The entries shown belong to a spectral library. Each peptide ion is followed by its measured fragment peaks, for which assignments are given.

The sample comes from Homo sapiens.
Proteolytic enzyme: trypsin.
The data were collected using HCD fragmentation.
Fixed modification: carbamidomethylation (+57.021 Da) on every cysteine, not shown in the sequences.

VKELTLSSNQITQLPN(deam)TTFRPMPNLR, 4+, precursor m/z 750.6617
119.083 : 2 | 129.103 : 15 | 175.121 : 5 (y(1)) | 187.146 : 4 (LT-CO internal) | 197.130 : 3 (LT-H2O internal) | 213.089 : 2 (PN(deam) internal) | 214.157 : 3 | 215.141 : 4 (LT internal) | 228.172 : 5 (b(2)) | 230.115 : 13 (TQ internal) |
243.110 : 4 (NQ internal) | 306.143 : 2 | 325.190 : 2 (PNL internal) | 326.172 : 3 (LPN(deam) internal) | 330.143 : 2 (SNQ internal) | 343.200 : 4 (QIT internal) | 357.216 : 4 (b(3)) | 371.234 : 2 (KEL internal) | 399.227 : 5 | 417.176 : 4 (SSNQ internal) |
470.302 : 4 (b(4)) | 472.280 : 2 (KELT internal) | 482.257 : 6 (y(12) 3+) | 486.776 : 2 (b(9) 2+) | 495.290 : 5 | 513.234 : 2 | 530.261 : 3 | 542.298 : 2 (b(10)-NH3 2+) | 550.806 : 7 (b(10) 2+) | 553.342 : 2 (b(5)-H2O) |
571.351 : 4 (b(5)) | 584.838 : 3 | 585.360 : 3 | 593.352 : 2 | 616.837 : 30 (y(10) 2+) | 631.310 : 3 | 666.434 : 2 | 674.350 : 6 (y(11) 2+) | 684.435 : 8 (b(6)) | 713.393 : 2 (b(13)-NH3 2+) |
714.368 : 4 (y(12)-NH3 2+) | 721.902 : 2 (b(13) 2+) | 722.878 : 100 (y(12) 2+) | 727.396 : 7 (y(6)) | 771.472 : 3 (b(7)) | 779.420 : 28 (y(13) 2+) | 834.443 : 4 (b(22) 3+) | 834.939 : 10 (y(14)-NH3 2+) | 843.450 : 26 (y(14) 2+) | 858.500 : 2 (b(8)) |
871.962 : 3 | 873.448 : 2 | 885.467 : 3 (y(15)-NH3 2+) | 893.975 : 84 (y(15) 2+) | 942.008 : 2 (y(16)-NH3 2+) | 950.516 : 18 (y(16) 2+) | 955.515 : 2 (b(9)-NH3) | 972.544 : 4 (b(9)) | 1014.550 : 3 (y(17) 2+) | 1082.594 : 2 (b(10)-H2O) |
1083.581 : 3 (b(10)-NH3) | 1100.603 : 12 (b(10)) | 1213.687 : 3 (b(11)) | 1427.723 : 2 (y(12)-NH3)
How sure: 0.98